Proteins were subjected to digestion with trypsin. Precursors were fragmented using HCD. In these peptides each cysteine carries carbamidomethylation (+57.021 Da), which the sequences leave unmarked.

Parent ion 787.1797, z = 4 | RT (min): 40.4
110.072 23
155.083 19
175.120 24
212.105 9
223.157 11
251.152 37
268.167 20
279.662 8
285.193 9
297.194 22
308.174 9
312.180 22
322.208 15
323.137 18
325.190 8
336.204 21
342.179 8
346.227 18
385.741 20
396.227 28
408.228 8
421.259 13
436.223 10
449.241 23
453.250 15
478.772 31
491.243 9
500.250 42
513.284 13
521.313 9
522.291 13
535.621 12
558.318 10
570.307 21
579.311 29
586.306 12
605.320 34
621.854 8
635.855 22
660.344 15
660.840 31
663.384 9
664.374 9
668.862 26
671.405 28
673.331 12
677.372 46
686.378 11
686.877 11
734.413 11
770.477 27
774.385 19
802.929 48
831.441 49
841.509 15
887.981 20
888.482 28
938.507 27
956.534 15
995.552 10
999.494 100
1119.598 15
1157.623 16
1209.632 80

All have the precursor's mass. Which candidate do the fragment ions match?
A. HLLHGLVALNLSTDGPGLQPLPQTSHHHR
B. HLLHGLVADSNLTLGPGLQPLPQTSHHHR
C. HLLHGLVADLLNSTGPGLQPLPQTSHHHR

HLLHGLVADSNLTLGPGLQPLPQTSHHHR, labeled B. In terms of matched b and y ions, the counts are 22 for A, 31 for B and 24 for C.

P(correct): 0.99
Ions assigned:
- 110.072: imm. H
- 155.083: internal GP
- 175.120: y1
- 212.105: internal GPG
- 223.157: a2
- 251.152: b2
- 268.167: internal LGP
- 279.662: b5(2+)
- 308.174: internal LHG
- 312.180: y2
- 325.190: internal LGPG
- 336.204: b6(2+)
- 346.227: b3-H2O
- 385.741: b7(2+)
- 396.227: internal PGLQ
- 421.259: b8(2+)
- 449.241: y3
- 478.772: b9(2+)
- 491.243: y8-H2O(2+)
- 500.250: y8(2+)
- 513.284: b10-H2O(2+)
- 522.291: b10(2+)
- 535.621: y14(3+)
- 558.318: b5
- 570.307: b11-H2O(2+)
- 579.311: b11(2+)
- 586.306: y4
- 605.320: y10(2+)
- 635.855: b12(2+)
- 660.344: y11-H2O(2+)
- 660.840: y11-NH3(2+)
- 671.405: b6
- 673.331: y5
- 677.372: b13-H2O(2+)
- 686.378: b13(2+)
- 686.877: b13(2+)+i
- 734.413: b14-NH3(2+)
- 770.477: b7
- 774.385: y6
- 802.929: y14(2+)
- 831.441: y15(2+)
- 841.509: b8
- 887.981: y16(2+)
- 888.482: y16(2+)+i
- 938.507: y17(2+)
- 956.534: b9
- 999.494: y8
- 1157.623: b11
- 1209.632: y10